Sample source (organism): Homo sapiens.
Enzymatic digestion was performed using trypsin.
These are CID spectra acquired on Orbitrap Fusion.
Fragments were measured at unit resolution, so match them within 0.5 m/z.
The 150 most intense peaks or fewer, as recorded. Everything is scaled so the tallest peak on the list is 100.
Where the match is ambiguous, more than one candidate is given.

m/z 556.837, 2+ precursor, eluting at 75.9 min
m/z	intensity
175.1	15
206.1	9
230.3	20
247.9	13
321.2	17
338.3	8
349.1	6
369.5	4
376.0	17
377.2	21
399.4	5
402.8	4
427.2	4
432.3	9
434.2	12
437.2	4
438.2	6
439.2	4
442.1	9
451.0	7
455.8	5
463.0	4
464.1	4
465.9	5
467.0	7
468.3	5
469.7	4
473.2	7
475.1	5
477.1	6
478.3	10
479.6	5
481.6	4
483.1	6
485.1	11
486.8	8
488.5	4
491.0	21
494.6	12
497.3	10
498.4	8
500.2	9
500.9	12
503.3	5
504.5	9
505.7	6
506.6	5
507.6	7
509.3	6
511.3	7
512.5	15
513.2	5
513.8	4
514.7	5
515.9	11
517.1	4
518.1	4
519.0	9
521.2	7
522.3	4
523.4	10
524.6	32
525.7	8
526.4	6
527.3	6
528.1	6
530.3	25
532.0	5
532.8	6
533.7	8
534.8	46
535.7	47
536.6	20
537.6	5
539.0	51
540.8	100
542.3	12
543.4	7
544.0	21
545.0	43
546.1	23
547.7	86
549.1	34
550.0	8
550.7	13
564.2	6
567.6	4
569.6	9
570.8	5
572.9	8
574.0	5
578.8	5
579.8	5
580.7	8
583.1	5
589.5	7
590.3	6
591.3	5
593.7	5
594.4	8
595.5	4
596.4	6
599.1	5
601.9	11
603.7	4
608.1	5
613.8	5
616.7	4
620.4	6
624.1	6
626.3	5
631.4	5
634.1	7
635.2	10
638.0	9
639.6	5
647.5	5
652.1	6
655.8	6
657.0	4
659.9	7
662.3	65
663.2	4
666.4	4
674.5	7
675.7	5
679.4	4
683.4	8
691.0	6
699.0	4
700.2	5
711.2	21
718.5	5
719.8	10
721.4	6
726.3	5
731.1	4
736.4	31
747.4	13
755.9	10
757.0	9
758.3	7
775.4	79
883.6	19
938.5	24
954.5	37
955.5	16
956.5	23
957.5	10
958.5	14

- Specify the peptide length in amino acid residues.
  Peptide length = 7 residues.

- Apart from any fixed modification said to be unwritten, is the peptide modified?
  Yes, the peptide is modified: a TMT 6/10/11-plex tag on the N-terminus.

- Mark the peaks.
  175.1 [y1], 321.2 [y2-NH3], 377.2 [b1], 434.2 [y3-NH3], 478.3 [b2], 547.7 [p-H2O²⁺], 549.1 [b3], 550.0 [b3 isotope], 564.2 [y4], 635.2 [y5], 662.3 [b4], 663.2 [b4 isotope], 736.4 [y6], 775.4 [b5], 938.5 [b6]

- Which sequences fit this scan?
  [TMT6plex]-FTAILYR
How sure: secure, 99%
Also possible: -

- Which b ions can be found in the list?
  b1, b2, b3, b4, b5 and b6.

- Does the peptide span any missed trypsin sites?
  The peptide contains none.